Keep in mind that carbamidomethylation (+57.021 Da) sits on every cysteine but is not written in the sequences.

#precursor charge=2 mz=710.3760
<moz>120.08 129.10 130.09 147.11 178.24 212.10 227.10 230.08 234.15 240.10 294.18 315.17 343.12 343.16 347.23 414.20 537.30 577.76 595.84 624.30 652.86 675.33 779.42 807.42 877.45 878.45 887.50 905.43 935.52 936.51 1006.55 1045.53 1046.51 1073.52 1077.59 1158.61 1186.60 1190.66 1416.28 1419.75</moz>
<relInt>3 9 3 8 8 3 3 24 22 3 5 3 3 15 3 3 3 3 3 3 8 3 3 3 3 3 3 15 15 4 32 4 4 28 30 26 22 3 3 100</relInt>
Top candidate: DNLAAGVLEPAISK + a sodium ion in place of a proton (+21.982 Da) (site open)
How sure: probable
Measured neutral mass: 1418.737 Da
Identified fragments: 129.10 y1-H2O; 130.09 y1-NH3; 147.11 y1; 230.08 b2; 234.15 y2; 315.17 a3; 343.16 b3; 347.23 y3; 414.20 b4; 595.84 y12²⁺; 624.30 b7-NH3; 652.86 y13²⁺; 779.42 y7; 905.43 b9; 935.52 y9; 1006.55 y10; 1045.53 a11; 1073.52 b11; 1077.59 y11; 1158.61 a12; 1186.60 b12; 1190.66 y12; 1419.75 parent

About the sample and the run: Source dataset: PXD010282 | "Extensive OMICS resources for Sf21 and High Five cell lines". The study's record names Spodoptera frugiperda and Trichoplusia ni. Conditions of this sample: strain: High Five; material: cells; extract: tryptic peptides, high pH reversed-phase prefractionated; method: MaxQuant Andromeda peak list, HCD FTMS. For digestion, trypsin was used. Note that fragments of known charge are reported as if singly charged.